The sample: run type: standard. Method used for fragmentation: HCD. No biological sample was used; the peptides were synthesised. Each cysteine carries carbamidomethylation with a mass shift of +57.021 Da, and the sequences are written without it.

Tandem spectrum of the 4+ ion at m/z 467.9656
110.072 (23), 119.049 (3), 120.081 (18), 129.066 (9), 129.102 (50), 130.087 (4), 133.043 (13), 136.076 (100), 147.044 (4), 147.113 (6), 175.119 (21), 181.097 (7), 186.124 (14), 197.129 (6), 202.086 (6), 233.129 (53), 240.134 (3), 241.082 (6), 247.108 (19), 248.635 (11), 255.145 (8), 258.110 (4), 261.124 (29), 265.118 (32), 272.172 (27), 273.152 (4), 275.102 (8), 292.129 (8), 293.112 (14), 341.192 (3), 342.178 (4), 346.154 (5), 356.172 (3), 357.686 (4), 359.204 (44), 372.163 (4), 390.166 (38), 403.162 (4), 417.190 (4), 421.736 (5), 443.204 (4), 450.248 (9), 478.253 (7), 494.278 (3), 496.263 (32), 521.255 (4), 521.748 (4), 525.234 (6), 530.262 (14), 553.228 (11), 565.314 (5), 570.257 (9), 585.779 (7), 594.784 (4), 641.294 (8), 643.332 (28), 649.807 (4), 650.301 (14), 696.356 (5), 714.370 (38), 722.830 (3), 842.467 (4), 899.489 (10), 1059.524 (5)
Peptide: PYEYQECGKAFHSPR (prob. 0.99)
Modifications: only the fixed ones
Formula: C83H117N23O25S
Error: +1.1 ppm
Share of listed intensity explained: 81%
Order taken from the database: P1-Y2
Fragment ions:
110.072	imm H
120.081	imm F
133.043	imm C(cam)
136.076	imm Y
175.119	y1
186.124	int. GK
233.129	a2
248.635	y4^2
255.145	y2-NH3
258.110	int. QE
261.124	b2
265.118	int. YE-CO
272.172	y2
275.102	int. YE-H2O
292.129	int. YQ
293.112	int. YE
341.192	y3-H2O
342.178	y3-NH3
346.154	int. CGK
356.172	int. AFH
357.686	y6^2
359.204	y3
390.166	b3
417.190	int. CGKA
421.736	y7^2
443.204	int. AFHS
450.248	y8^2
478.253	y4-H2O
496.263	y4
521.255	y9-H2O^2
521.748	y9-NH3^2
525.234	a4
530.262	y9^2
553.228	b4
585.779	y10-H2O^2
594.784	y10^2
643.332	y5
649.807	y11-H2O^2
650.301	y11-NH3^2
696.356	y6-H2O
714.370	y6
842.467	y7
899.489	y8
1059.524	y9